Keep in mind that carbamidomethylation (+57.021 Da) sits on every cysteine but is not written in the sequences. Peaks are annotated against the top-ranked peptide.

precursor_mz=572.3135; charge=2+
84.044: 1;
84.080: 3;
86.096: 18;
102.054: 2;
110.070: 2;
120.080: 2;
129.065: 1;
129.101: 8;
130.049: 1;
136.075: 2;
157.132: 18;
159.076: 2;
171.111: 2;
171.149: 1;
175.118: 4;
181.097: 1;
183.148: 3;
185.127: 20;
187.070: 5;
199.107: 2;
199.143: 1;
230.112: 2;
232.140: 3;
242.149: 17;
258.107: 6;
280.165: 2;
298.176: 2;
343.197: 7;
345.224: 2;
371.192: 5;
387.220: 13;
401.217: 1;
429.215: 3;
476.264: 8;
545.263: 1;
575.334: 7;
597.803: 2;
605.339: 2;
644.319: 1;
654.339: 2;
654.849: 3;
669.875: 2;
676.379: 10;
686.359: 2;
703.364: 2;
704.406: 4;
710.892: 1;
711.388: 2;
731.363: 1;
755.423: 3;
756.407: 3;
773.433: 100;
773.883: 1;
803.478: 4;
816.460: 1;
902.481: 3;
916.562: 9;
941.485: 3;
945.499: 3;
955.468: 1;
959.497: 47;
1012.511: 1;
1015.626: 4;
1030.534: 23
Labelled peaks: y1 175.118, y2 232.140, y3 345.224, y4 476.264, y5 575.334, y6 676.379, y7 773.433, y7²⁺ 387.220, y8 902.481, y9 959.497, y10 1030.534, b2 185.127, b3 242.149, b4 371.192, y7-H2O 755.423, y7-NH3 756.407, y9-H2O 941.485, a2 157.132, a4 343.197, internal AG 129.065, internal GE-CO 159.076, internal IG 171.111, internal PT-H2O 181.097, internal GE 187.070, internal PT 199.107, internal AGE 258.107, internal PTV-H2O 280.165, internal PTV 298.176, internal PTVM 429.215, imm. E-H2O 84.044, imm. L/I 86.096, imm. E 102.054
Candidates:
  IAGEPTVMIGR, 0.99
Calculated mass: 1142.6118 Da; Error: +0.6 ppm; Explained intensity: 82%; Bonds covered: 10 of 10; Taxon: Toxoplasma gondii; Precursor neutral mass: 1142.612 Da
Likely co-fragmented peptide: KVLVVYLGPR (2+, m/z 572.37): y5 605.339, y6 704.406, y7 803.478, y8 916.562, y9 1015.626

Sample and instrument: Species: Toxoplasma gondii ME49. Recorded for this sample: strain: ME49; extract: in-gel tryptic digest. The digest was prepared with trypsin. The data come from Orbitrap Eclipse.